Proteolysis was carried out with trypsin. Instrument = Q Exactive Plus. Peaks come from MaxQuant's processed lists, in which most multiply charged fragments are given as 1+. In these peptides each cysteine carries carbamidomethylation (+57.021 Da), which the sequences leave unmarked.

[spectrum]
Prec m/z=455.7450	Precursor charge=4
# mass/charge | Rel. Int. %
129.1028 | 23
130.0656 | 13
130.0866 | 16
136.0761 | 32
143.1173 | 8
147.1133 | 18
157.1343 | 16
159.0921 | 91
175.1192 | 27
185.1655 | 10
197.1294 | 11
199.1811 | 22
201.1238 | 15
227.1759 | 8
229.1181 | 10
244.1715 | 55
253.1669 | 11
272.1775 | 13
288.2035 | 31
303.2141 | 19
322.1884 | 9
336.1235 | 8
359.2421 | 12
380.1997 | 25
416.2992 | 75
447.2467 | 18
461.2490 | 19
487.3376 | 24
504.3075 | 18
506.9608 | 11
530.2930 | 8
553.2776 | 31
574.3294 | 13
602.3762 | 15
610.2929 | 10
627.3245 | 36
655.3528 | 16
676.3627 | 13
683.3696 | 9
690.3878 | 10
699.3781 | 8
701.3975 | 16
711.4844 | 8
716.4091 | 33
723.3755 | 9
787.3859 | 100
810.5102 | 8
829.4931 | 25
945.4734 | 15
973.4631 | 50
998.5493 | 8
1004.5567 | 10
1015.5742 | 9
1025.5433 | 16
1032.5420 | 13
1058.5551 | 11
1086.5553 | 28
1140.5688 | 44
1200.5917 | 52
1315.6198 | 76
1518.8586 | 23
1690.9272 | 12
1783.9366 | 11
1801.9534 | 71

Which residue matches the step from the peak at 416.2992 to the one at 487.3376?
The step is 71.0384; alanine (A) has residue mass 71.0371 and matches it.

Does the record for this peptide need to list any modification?
No modifications to list.

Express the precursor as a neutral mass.
1818.951 Da, i.e. (m/z − 1.00728) × 4.

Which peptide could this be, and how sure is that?
* EGDLRPHWLNDALRK (99%)

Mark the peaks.
mz,ion
787.3859,b7-H2O
159.0921,immonium W
1315.6198,b11-H2O
416.2992,y3
244.1715,y4++
1200.5917,b10-H2O
973.4631,b8-H2O
716.4091,y6
553.2776,b5-H2O
1086.5553,b9-H2O
829.4931,y7
487.3376,y4
1518.8586,y12
129.1028,y1-H2O
303.2141,y2
504.3075,internal-LRPH
147.1133,y1
130.0866,y1-NH3
201.1238,internal-DL-CO
1690.9272,y14
506.9608,y12+++
229.1181,internal-DL
1015.5742,y8
998.5493,y8-NH3
699.3781,y6-NH3

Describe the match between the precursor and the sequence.
The calculated m/z comes out at 455.7445, for an error of +1.1 ppm.

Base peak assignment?
m/z 787.3859 is assigned as b7-H2O, that is, the first 7 residues (EGDLRPH), charge 1+ after loss of water.